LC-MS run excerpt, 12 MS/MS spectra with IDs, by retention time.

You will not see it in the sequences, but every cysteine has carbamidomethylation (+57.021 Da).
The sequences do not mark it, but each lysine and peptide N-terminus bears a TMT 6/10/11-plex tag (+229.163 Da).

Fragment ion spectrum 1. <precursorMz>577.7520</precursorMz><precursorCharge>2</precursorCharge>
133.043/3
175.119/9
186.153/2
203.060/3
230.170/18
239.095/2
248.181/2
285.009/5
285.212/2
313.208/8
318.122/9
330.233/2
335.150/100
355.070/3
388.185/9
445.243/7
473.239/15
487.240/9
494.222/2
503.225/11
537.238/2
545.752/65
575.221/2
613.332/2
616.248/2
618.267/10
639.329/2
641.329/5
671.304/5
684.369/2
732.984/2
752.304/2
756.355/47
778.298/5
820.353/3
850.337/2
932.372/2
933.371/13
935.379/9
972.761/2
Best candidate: M[+15.9949]CPADCR
Reliability: 0.95
Other possibilities: n/a
Precursor neutral mass: 1153.489 Da
Peaks accounted for:
133.043/3 (immonium C(cam))
175.119/9 (y1)
186.153/2 (?)
203.060/3 (?)
230.170/18 (cleaved tag)
239.095/2 (?)
248.181/2 (?)
285.009/5 (?)
285.212/2 (?)
313.208/8 (?)
318.122/9 (y2-NH3)
330.233/2 (?)
335.150/100 (y2)
355.070/3 (?)
388.185/9 (?)
445.243/7 (?)
473.239/15 (b2-CH4SO)
487.240/9 (?)
494.222/2 (?)
503.225/11 (?)
537.238/2 (b2)
545.752/65 (p-CH4SO++)
575.221/2 (?)
613.332/2 (?)
616.248/2 (?)
618.267/10 (y5)
639.329/2 (?)
641.329/5 (b4-CH4SO)
671.304/5 (?)
684.369/2 (?)
732.984/2 (?)
752.304/2 (?)
756.355/47 (b5-CH4SO)
778.298/5 (y6)
820.353/3 (b5)
850.337/2 (?)
932.372/2 (?)
933.371/13 (?)
935.379/9 (?)
972.761/2 (?)

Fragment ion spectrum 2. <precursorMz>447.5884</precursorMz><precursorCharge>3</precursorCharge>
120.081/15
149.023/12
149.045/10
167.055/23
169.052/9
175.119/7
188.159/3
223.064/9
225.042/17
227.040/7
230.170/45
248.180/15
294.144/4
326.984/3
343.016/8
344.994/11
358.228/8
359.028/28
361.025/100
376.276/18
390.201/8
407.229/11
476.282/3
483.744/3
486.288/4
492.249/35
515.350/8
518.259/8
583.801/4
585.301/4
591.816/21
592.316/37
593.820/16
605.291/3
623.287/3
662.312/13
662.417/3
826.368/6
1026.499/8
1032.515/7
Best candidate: CQSGFRK
Reliability: 0.90
Other possibilities: n/a
Precursor neutral mass: 1339.743 Da
Peaks accounted for:
120.081/15 (immonium F)
149.023/12 (?)
149.045/10 (?)
167.055/23 (?)
169.052/9 (?)
175.119/7 (?)
188.159/3 (?)
223.064/9 (?)
225.042/17 (?)
227.040/7 (?)
230.170/45 (cleaved tag)
248.180/15 (?)
294.144/4 (?)
326.984/3 (?)
343.016/8 (?)
344.994/11 (?)
358.228/8 (?)
359.028/28 (?)
361.025/100 (?)
376.276/18 (y1)
390.201/8 (b1)
407.229/11 (?)
476.282/3 (y6++)
483.744/3 (?)
486.288/4 (?)
492.249/35 (?)
515.350/8 (y2-NH3)
518.259/8 (b2)
583.801/4 (?)
585.301/4 (?)
591.816/21 (?)
592.316/37 (?)
593.820/16 (?)
605.291/3 (b3)
623.287/3 (?)
662.312/13 (b4)
662.417/3 (y3-NH3)
826.368/6 (?)
1026.499/8 (?)
1032.515/7 (?)

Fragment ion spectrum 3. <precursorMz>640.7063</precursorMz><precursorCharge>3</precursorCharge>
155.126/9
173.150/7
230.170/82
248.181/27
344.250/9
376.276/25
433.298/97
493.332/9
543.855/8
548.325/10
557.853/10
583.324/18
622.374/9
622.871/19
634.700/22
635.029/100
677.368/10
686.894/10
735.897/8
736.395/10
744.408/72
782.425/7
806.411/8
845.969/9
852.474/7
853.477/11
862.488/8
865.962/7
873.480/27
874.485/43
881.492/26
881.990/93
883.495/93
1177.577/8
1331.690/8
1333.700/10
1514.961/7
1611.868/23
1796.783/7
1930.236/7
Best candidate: RKLEEEEDGK
Reliability: 0.99
Other possibilities: n/a
Precursor neutral mass: 1919.097 Da
Peaks accounted for:
155.126/9 (?)
173.150/7 (?)
230.170/82 (cleaved tag)
248.181/27 (?)
344.250/9 (?)
376.276/25 (y1)
433.298/97 (y2)
493.332/9 (b4++)
543.855/8 (?)
548.325/10 (y3)
557.853/10 (b5++)
583.324/18 (?)
622.374/9 (b6++)
622.871/19 (?)
634.700/22 (p-H2O+++)
635.029/100 (p-NH3+++)
677.368/10 (y4)
686.894/10 (b7++)
735.897/8 (b8-NH3++)
736.395/10 (b8-NH3++ iso1)
744.408/72 (b8++)
782.425/7 (?)
806.411/8 (y5)
845.969/9 (?)
852.474/7 (?)
853.477/11 (?)
862.488/8 (?)
865.962/7 (?)
873.480/27 (?)
874.485/43 (?)
881.492/26 (?)
881.990/93 (?)
883.495/93 (?)
1177.577/8 (y8)
1331.690/8 (?)
1333.700/10 (?)
1514.961/7 (?)
1611.868/23 (?)
1796.783/7 (?)
1930.236/7 (?)

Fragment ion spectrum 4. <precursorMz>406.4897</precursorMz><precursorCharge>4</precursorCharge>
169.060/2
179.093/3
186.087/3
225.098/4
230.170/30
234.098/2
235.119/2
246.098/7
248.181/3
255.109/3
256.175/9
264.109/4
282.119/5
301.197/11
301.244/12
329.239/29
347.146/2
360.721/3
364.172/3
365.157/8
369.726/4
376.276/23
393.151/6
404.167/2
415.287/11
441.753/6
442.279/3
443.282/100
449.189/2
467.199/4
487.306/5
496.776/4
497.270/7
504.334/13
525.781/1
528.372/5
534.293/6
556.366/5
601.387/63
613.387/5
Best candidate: VNIGQGSHPQK
Reliability: 0.99
Other possibilities: n/a
Precursor neutral mass: 1621.930 Da
Peaks accounted for:
169.060/2 (?)
179.093/3 (?)
186.087/3 (int GQ)
225.098/4 (int SH)
230.170/30 (cleaved tag)
234.098/2 (?)
235.119/2 (int HP)
246.098/7 (?)
248.181/3 (?)
255.109/3 (?)
256.175/9 (?)
264.109/4 (int GSH-H2O)
282.119/5 (int GSH)
301.197/11 (y3++)
301.244/12 (a1)
329.239/29 (b1)
347.146/2 (?)
360.721/3 (?)
364.172/3 (?)
365.157/8 (?)
369.726/4 (y4++)
376.276/23 (y1)
393.151/6 (?)
404.167/2 (?)
415.287/11 (a2)
441.753/6 (y6++)
442.279/3 (?)
443.282/100 (b2)
449.189/2 (?)
467.199/4 (?)
487.306/5 (y2-NH3)
496.776/4 (y7-H2O++)
497.270/7 (y7-NH3++)
504.334/13 (y2)
525.781/1 (y8-NH3++)
528.372/5 (a3)
534.293/6 (y8++)
556.366/5 (b3)
601.387/63 (y3)
613.387/5 (b4)

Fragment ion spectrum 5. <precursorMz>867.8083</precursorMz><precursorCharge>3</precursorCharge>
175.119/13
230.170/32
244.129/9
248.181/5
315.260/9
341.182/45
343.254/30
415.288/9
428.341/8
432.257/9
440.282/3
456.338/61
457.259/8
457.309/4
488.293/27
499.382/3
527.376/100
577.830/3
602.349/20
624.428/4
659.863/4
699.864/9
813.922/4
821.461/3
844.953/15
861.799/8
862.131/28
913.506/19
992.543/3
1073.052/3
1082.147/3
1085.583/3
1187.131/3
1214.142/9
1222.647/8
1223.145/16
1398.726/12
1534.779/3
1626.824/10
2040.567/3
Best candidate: ARPFPDGLAEDIDKGEVSAR
Reliability: 0.90
Other possibilities: n/a
Precursor neutral mass: 2600.403 Da
Peaks accounted for:
175.119/13 (y1)
230.170/32 (cleaved tag)
244.129/9 (?)
248.181/5 (?)
315.260/9 (?)
341.182/45 (?)
343.254/30 (?)
415.288/9 (?)
428.341/8 (?)
432.257/9 (y4)
440.282/3 (b2-NH3)
456.338/61 (?)
457.259/8 (b6++)
457.309/4 (b2)
488.293/27 (y7++)
499.382/3 (?)
527.376/100 (?)
577.830/3 (b9++)
602.349/20 (y9++)
624.428/4 (?)
659.863/4 (y10++)
699.864/9 (b11++)
813.922/4 (b13++)
821.461/3 (?)
844.953/15 (y14++)
861.799/8 (p-H2O+++)
862.131/28 (p-NH3+++)
913.506/19 (b6)
992.543/3 (b14++)
1073.052/3 (y18++)
1082.147/3 (?)
1085.583/3 (b16++)
1187.131/3 (?)
1214.142/9 (b19++)
1222.647/8 (?)
1223.145/16 (?)
1398.726/12 (b11)
1534.779/3 (?)
1626.824/10 (b13)
2040.567/3 (?)

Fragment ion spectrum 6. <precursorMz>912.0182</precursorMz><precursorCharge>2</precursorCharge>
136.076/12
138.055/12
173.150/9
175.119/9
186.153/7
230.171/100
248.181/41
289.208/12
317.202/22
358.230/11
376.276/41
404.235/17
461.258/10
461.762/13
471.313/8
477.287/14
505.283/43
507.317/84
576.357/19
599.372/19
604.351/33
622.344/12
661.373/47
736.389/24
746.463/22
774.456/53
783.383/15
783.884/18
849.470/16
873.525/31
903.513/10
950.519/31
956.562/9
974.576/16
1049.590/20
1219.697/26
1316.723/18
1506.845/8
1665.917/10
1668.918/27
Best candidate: SSTVGLVTLNDMK
Reliability: 0.99
Other possibilities: n/a
Precursor neutral mass: 1822.022 Da
Peaks accounted for:
136.076/12 (?)
138.055/12 (?)
173.150/9 (?)
175.119/9 (?)
186.153/7 (?)
230.171/100 (cleaved tag)
248.181/41 (?)
289.208/12 (a1)
317.202/22 (b1)
358.230/11 (?)
376.276/41 (y1)
404.235/17 (b2)
461.258/10 (?)
461.762/13 (?)
471.313/8 (?)
477.287/14 (a3)
505.283/43 (b3)
507.317/84 (y2)
576.357/19 (a4)
599.372/19 (?)
604.351/33 (b4)
622.344/12 (y3)
661.373/47 (b5)
736.389/24 (y4)
746.463/22 (a6)
774.456/53 (b6)
783.383/15 (?)
783.884/18 (?)
849.470/16 (y5)
873.525/31 (b7)
903.513/10 (p-NH3++)
950.519/31 (y6)
956.562/9 (b8-H2O)
974.576/16 (b8)
1049.590/20 (y7)
1219.697/26 (y9)
1316.723/18 (b11)
1506.845/8 (y12)
1665.917/10 (?)
1668.918/27 (?)

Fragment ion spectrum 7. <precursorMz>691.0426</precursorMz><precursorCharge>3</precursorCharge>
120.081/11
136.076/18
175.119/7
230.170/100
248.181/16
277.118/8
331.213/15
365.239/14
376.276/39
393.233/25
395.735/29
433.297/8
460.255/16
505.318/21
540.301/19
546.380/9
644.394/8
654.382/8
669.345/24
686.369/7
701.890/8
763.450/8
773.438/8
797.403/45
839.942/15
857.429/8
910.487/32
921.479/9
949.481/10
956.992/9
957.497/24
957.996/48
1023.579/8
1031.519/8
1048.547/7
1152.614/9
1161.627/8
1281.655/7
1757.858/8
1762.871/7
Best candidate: YFEQLLEEEREK
Reliability: 0.99
Other possibilities: n/a
Precursor neutral mass: 2070.106 Da
Peaks accounted for:
120.081/11 (immonium F)
136.076/18 (immonium Y)
175.119/7 (?)
230.170/100 (cleaved tag)
248.181/16 (?)
277.118/8 (int FE)
331.213/15 (y3++)
365.239/14 (a1)
376.276/39 (y1)
393.233/25 (b1)
395.735/29 (y4++)
433.297/8 (?)
460.255/16 (y5++)
505.318/21 (y2)
540.301/19 (b2)
546.380/9 (?)
644.394/8 (y3-NH3)
654.382/8 (?)
669.345/24 (b3)
686.369/7 (?)
701.890/8 (y9++)
763.450/8 (?)
773.438/8 (y4-NH3)
797.403/45 (b4)
839.942/15 (y11++)
857.429/8 (?)
910.487/32 (b5)
921.479/9 (?)
949.481/10 (?)
956.992/9 (?)
957.497/24 (?)
957.996/48 (?)
1023.579/8 (b6)
1031.519/8 (y6-NH3)
1048.547/7 (y6)
1152.614/9 (b7)
1161.627/8 (y7)
1281.655/7 (b8)
1757.858/8 (?)
1762.871/7 (?)

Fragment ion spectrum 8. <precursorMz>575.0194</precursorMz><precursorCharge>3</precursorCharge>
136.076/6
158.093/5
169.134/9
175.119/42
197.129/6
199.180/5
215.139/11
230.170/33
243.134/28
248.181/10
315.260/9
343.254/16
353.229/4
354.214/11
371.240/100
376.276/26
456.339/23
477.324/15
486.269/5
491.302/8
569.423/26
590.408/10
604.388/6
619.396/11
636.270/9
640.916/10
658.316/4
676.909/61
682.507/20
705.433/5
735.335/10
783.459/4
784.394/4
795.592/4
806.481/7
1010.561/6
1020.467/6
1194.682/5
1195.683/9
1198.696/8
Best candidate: LLLLLNRGDDPVR
Reliability: 0.99
Other possibilities: n/a
Precursor neutral mass: 1722.036 Da
Peaks accounted for:
136.076/6 (?)
158.093/5 (y1-NH3)
169.134/9 (int PV-CO)
175.119/42 (y1)
197.129/6 (int PV)
199.180/5 (?)
215.139/11 (?)
230.170/33 (cleaved tag)
243.134/28 (?)
248.181/10 (?)
315.260/9 (a1)
343.254/16 (b1)
353.229/4 (y3-H2O)
354.214/11 (y3-NH3)
371.240/100 (y3)
376.276/26 (?)
456.339/23 (b2)
477.324/15 (?)
486.269/5 (y4)
491.302/8 (?)
569.423/26 (b3)
590.408/10 (?)
604.388/6 (?)
619.396/11 (b9++)
636.270/9 (?)
640.916/10 (?)
658.316/4 (y6)
676.909/61 (b10++)
682.507/20 (b4)
705.433/5 (?)
735.335/10 (?)
783.459/4 (?)
784.394/4 (?)
795.592/4 (b5)
806.481/7 (?)
1010.561/6 (?)
1020.467/6 (?)
1194.682/5 (?)
1195.683/9 (?)
1198.696/8 (?)

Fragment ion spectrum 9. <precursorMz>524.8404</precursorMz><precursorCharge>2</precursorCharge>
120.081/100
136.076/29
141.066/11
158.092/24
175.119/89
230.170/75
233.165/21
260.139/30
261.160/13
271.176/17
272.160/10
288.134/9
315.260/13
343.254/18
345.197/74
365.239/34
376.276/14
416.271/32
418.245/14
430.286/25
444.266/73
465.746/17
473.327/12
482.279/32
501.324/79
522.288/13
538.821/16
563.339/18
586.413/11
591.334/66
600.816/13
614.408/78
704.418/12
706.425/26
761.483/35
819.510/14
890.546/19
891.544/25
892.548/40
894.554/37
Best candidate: LSAIFLR
Reliability: 0.99
Other possibilities: n/a
Precursor neutral mass: 1047.666 Da
Peaks accounted for:
120.081/100 (immonium F)
136.076/29 (?)
141.066/11 (?)
158.092/24 (y1-NH3)
175.119/89 (y1)
230.170/75 (cleaved tag)
233.165/21 (int IF-CO)
260.139/30 (?)
261.160/13 (int IF)
271.176/17 (y2-NH3)
272.160/10 (int SAI)
288.134/9 (?)
315.260/13 (a1)
343.254/18 (b1)
345.197/74 (?)
365.239/34 (?)
376.276/14 (?)
416.271/32 (?)
418.245/14 (y3-NH3)
430.286/25 (b2)
444.266/73 (?)
465.746/17 (?)
473.327/12 (a3)
482.279/32 (?)
501.324/79 (b3)
522.288/13 (?)
538.821/16 (?)
563.339/18 (?)
586.413/11 (a4)
591.334/66 (?)
600.816/13 (?)
614.408/78 (b4)
704.418/12 (?)
706.425/26 (y6)
761.483/35 (b5)
819.510/14 (?)
890.546/19 (?)
891.544/25 (?)
892.548/40 (?)
894.554/37 (?)

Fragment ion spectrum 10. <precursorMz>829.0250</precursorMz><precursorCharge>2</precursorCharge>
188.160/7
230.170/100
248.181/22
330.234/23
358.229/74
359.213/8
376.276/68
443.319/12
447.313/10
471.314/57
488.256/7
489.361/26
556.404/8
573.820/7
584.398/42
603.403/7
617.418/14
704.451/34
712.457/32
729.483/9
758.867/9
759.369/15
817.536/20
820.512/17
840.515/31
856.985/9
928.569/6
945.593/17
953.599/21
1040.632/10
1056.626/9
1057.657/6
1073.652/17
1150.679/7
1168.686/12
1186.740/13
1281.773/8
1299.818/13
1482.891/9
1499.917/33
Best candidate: QLLQQLSQIK
Reliability: 0.99
Other possibilities: n/a
Precursor neutral mass: 1656.035 Da
Peaks accounted for:
188.160/7 (?)
230.170/100 (cleaved tag)
248.181/22 (?)
330.234/23 (a1)
358.229/74 (b1)
359.213/8 (?)
376.276/68 (y1)
443.319/12 (a2)
447.313/10 (?)
471.314/57 (b2)
488.256/7 (?)
489.361/26 (y2)
556.404/8 (a3)
573.820/7 (?)
584.398/42 (b3)
603.403/7 (?)
617.418/14 (y3)
704.451/34 (y4)
712.457/32 (b4)
729.483/9 (?)
758.867/9 (?)
759.369/15 (?)
817.536/20 (y5)
820.512/17 (p-NH3++)
840.515/31 (b5)
856.985/9 (?)
928.569/6 (y6-NH3)
945.593/17 (y6)
953.599/21 (b6)
1040.632/10 (b7)
1056.626/9 (y7-NH3)
1057.657/6 (?)
1073.652/17 (y7)
1150.679/7 (b8-H2O)
1168.686/12 (b8)
1186.740/13 (y8)
1281.773/8 (b9)
1299.818/13 (y9)
1482.891/9 (?)
1499.917/33 (?)

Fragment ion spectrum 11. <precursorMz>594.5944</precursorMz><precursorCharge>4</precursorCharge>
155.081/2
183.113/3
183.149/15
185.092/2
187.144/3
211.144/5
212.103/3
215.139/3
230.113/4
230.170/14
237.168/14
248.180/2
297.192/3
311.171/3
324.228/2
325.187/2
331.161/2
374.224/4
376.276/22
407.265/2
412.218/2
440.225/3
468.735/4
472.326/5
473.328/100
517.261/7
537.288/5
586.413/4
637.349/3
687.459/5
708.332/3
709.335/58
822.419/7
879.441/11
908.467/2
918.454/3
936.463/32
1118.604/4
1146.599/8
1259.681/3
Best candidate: GSYGDLGGPIITTQVTIPK
Reliability: 0.99
Other possibilities: n/a
Precursor neutral mass: 2374.348 Da
Peaks accounted for:
155.081/2 (int GP)
183.113/3 (?)
183.149/15 (int PI-CO)
185.092/2 (?)
187.144/3 (int IT-CO)
211.144/5 (int PI)
212.103/3 (int GGP)
215.139/3 (int IT)
230.113/4 (int TQ)
230.170/14 (cleaved tag)
237.168/14 (y2++)
248.180/2 (?)
297.192/3 (?)
311.171/3 (?)
324.228/2 (int PII)
325.187/2 (int LGGP)
331.161/2 (int TTQ)
374.224/4 (b2)
376.276/22 (y1)
407.265/2 (?)
412.218/2 (?)
440.225/3 (?)
468.735/4 (?)
472.326/5 (?)
473.328/100 (y2)
517.261/7 (?)
537.288/5 (b3)
586.413/4 (y3)
637.349/3 (?)
687.459/5 (y4)
708.332/3 (?)
709.335/58 (b5)
822.419/7 (b6)
879.441/11 (b7)
908.467/2 (a8)
918.454/3 (b8-H2O)
936.463/32 (b8)
1118.604/4 (a10)
1146.599/8 (b10)
1259.681/3 (b11)

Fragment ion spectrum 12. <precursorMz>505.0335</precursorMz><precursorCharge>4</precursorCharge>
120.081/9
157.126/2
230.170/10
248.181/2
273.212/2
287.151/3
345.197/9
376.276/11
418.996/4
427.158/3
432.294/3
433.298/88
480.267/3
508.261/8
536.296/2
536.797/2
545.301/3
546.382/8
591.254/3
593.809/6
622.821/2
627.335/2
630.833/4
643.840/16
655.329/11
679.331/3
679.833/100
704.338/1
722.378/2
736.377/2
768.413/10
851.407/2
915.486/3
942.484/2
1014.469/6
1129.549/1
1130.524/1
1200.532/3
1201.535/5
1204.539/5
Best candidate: DYFLFRDGDILGK
Reliability: 0.99
Other possibilities: n/a
Precursor neutral mass: 2016.105 Da
Peaks accounted for:
120.081/9 (immonium F)
157.126/2 (?)
230.170/10 (cleaved tag)
248.181/2 (?)
273.212/2 (?)
287.151/3 (?)
345.197/9 (b1)
376.276/11 (y1)
418.996/4 (?)
427.158/3 (?)
432.294/3 (?)
433.298/88 (y2)
480.267/3 (a2)
508.261/8 (b2)
536.296/2 (b6++)
536.797/2 (b6++ iso1)
545.301/3 (?)
546.382/8 (y3)
591.254/3 (?)
593.809/6 (b7++)
622.821/2 (?)
627.335/2 (a3)
630.833/4 (?)
643.840/16 (?)
655.329/11 (b3)
679.331/3 (?)
679.833/100 (b9++)
704.338/1 (?)
722.378/2 (?)
736.377/2 (b10++)
768.413/10 (b4)
851.407/2 (?)
915.486/3 (b5)
942.484/2 (?)
1014.469/6 (?)
1129.549/1 (?)
1130.524/1 (?)
1200.532/3 (?)
1201.535/5 (?)
1204.539/5 (?)

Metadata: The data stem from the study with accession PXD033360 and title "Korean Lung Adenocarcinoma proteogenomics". organism=Homo sapiens. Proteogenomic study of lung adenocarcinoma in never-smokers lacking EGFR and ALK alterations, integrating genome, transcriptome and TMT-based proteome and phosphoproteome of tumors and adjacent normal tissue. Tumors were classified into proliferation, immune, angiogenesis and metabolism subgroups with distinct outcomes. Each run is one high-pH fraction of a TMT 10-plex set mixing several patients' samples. Conditions of this sample: material: lung tissue; clinical group: never-smoker lung adenocarcinoma without EGFR or ALK alteration; extract: tryptic peptides, high-pH reversed-phase fraction, global proteome; fraction: 8. The proteins were cleaved with trypsin. Spectra were recorded on Q Exactive using HCD fragmentation.